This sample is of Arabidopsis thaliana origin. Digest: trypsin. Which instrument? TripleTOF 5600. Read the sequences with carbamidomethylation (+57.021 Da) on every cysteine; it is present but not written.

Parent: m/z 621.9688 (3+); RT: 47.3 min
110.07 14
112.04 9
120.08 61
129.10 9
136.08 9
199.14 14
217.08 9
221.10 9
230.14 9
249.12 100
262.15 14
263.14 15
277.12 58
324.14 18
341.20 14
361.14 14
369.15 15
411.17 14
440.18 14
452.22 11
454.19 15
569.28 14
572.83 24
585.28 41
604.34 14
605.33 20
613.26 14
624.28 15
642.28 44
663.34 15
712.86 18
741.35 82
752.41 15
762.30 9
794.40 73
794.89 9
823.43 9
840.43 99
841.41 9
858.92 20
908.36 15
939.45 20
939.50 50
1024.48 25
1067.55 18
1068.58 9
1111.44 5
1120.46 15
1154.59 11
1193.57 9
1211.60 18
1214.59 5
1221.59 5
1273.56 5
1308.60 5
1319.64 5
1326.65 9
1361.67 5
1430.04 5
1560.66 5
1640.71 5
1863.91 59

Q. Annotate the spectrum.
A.
mz,ion
249.12,a2
840.43,y8
741.35,y7
794.40,y15²⁺
120.08,immonium F
277.12,b2
939.50,y9
642.28,y6
1024.48,b9
858.92,y16²⁺
712.86,y14²⁺
1067.55,y10
1211.60,y12
624.28,y6-H2O
663.34,y13²⁺
110.07,immonium H
341.20,y3
440.18,b3
569.28,y11-NH3²⁺
452.22,y4-H2O
1154.59,y11
136.08,immonium Y
1193.57,y12-H2O
1308.60,y13-NH3

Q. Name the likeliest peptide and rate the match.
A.
* FEYVNGSQVVVGDEHGK [99%]

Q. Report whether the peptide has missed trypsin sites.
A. Missed cleavages: none.

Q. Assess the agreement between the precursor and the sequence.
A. theoretical_mz=621.9672; error=+2.5 ppm.

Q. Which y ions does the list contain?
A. y3, y6, y7, y8, y9, y10, y11, y12, y13, y14, y15 and y16.